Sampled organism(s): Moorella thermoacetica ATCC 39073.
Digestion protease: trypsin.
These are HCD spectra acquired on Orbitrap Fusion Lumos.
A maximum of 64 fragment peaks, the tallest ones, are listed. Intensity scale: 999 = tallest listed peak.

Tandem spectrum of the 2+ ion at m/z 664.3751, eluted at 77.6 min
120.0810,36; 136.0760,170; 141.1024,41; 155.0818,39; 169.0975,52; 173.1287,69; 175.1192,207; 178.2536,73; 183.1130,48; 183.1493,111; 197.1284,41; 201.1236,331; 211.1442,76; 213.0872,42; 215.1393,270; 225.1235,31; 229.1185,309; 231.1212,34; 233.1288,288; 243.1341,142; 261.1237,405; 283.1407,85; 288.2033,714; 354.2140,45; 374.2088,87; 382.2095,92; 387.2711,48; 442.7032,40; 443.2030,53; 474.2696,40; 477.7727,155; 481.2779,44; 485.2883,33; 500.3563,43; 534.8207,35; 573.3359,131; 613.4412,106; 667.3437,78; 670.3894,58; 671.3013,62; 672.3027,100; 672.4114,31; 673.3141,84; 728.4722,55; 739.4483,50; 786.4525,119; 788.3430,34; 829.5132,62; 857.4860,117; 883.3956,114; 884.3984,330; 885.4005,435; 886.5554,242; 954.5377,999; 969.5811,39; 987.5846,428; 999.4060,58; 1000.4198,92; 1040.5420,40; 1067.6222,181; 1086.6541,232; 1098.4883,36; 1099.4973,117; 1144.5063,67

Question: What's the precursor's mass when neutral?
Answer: Using (m/z − 1.00728) × 2, the mass is 1326.736 Da.

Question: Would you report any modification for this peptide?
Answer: No.

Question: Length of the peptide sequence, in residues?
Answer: The peptide has 12 residues.

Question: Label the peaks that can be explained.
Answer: 954.54 y9; 288.20 y2; 261.12 b2; 201.12 internal DI-CO; 229.12 internal DI; 233.13 a2; 175.12 y1; 1067.62 y10; 136.08 imm(Y); 477.77 y9²⁺; 573.34 y5; 786.45 y7; 857.49 y8; 183.15 internal PL-CO; 382.21 internal PANV; 374.21 b3; 283.14 internal PAN; 211.14 internal PL; 169.10 internal PA; 481.28 internal PANVV; 141.10 internal PA-CO; 474.27 y4; 1040.54 b10; 672.41 y6

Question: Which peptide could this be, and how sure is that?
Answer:
1. YPLPANVVADIR (99%)
Probably co-isolated: EIVTGTDLIIVR (2+, m/z 664.89): 243.13 b2; 387.27 y3; 500.36 y4; 613.44 y5; 728.47 y6; 829.51 y7; 987.58 y9; 1086.65 y10